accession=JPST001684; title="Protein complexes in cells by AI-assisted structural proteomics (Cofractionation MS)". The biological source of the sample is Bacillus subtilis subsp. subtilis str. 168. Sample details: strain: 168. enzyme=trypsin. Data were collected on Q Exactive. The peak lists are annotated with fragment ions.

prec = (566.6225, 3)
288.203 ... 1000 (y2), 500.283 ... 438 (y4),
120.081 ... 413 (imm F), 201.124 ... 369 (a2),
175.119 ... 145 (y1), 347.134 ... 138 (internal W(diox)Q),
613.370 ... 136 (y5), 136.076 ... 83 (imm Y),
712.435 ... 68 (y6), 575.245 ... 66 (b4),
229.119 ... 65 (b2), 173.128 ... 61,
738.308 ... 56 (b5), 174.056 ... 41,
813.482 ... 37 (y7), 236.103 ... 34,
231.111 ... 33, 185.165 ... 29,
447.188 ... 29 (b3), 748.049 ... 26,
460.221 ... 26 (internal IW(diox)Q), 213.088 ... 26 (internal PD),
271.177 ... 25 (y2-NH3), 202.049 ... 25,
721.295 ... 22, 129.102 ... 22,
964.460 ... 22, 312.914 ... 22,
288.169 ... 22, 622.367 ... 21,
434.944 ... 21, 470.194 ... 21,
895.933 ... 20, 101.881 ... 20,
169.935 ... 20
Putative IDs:
1) DIW(diox)QYFTVLPDIR - very likely, 90%
Mass error: -0.2 ppm | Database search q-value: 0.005 | Protein's organism: Bacillus subtilis | Order taken from the database: D1-I2, P10-D11